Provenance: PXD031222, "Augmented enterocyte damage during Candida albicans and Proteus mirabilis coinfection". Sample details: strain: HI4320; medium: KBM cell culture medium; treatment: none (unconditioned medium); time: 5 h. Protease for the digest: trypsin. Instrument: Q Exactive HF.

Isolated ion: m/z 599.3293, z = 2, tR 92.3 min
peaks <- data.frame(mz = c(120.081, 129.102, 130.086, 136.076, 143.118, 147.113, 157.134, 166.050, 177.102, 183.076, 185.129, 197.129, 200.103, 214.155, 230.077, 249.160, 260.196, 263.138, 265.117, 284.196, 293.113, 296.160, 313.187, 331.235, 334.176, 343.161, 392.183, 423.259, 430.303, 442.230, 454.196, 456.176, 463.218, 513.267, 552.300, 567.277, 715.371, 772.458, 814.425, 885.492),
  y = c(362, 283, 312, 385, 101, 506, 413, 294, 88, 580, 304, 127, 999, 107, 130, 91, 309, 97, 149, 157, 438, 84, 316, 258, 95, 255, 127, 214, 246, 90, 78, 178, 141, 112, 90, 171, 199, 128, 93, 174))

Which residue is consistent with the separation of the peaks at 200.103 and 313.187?
Measured gap 113.084 versus residue mass 113.084: a match to leucine or isoleucine (L/I).

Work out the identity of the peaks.
- 147.113: y1
- 260.196: y2
- 423.259: y3
- 552.300: y4
- 715.371: y5
- 814.425: y6
- 200.103: b2
- 313.187: b3
- 129.102: y1-H2O
- 130.086: y1-NH3
- 183.076: b2-NH3
- 296.160: b3-NH3
- 157.134: internal LA-CO
- 185.129: internal LA
- 263.138: internal VY
- 265.117: internal YE-CO
- 284.196: internal LAV
- 293.113: internal YE
- 334.176: internal AVY
- 392.183: internal VYE
- 456.176: internal YEY
- 463.218: internal AVYE
- 136.076: immonium Y

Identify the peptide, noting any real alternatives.
  AQLAVYEYLK - 99%

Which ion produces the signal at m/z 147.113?
The identity of the m/z 147.113 peak is y1: the last residue (K), charge 1+.